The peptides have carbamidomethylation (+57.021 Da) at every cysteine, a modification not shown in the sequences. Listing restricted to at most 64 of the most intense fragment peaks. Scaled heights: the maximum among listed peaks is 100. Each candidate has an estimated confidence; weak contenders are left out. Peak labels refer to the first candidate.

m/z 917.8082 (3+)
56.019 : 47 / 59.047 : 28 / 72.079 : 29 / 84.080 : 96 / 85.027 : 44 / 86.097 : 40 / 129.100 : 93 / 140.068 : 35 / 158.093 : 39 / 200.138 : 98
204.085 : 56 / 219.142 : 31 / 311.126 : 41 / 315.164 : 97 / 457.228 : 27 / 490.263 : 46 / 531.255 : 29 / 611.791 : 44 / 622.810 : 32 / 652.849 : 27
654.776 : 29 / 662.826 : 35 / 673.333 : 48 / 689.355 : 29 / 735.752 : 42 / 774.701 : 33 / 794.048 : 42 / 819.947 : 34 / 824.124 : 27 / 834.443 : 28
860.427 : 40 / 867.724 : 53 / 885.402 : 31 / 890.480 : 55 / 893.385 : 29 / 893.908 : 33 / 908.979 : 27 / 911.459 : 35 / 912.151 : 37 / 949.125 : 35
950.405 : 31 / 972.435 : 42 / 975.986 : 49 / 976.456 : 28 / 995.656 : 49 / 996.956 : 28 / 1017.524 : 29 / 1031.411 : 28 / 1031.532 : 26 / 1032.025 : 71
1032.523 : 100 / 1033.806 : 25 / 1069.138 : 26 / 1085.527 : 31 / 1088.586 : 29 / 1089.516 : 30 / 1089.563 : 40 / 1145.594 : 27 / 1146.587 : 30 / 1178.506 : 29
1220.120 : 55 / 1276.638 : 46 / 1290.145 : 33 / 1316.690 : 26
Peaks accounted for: [(885.402, "y7"), (972.435, "y8"), (1085.527, "y9"), (611.791, "y10^2"), (1032.025, "y18^2"), (1088.586, "y19^2"), (1276.638, "y22^2"), (200.138, "b2"), (315.164, "b3"), (689.355, "b6"), (1145.594, "b10"), (890.480, "b16^2"), (158.093, "y1-NH3"), (457.228, "internal-LLDD"), (72.079, "immonium V"), (84.080, "immonium K-NH3"), (86.097, "immonium L/I"), (1032.523, "y18^2 M+1")]
Sequence: AKDFNILLDDVAITHLSYSPEFSR
Match confidence: very likely, 90%
Modified residues: none | Elemental formula: C125H191N31O39 | Calculated monoisotopic mass: 2750.3915 Da | Precursor error: +4.1 ppm | Intensity explained: 36% | Source protein: Prohibitin (L484_017655, W9S8G3) | Location: 163-186 | Residues the ladder does not order: A1-K2, F4-N5, L7-D10, V11-T14, Y18-R24

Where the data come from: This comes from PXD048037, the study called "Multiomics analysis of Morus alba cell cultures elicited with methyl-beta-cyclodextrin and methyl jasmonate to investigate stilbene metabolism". The sample originates from Morus alba. The peptides come from proteins digested with trypsin. Data were collected with CID fragmentation on 6550 iFunnel Q-TOF LC/MS.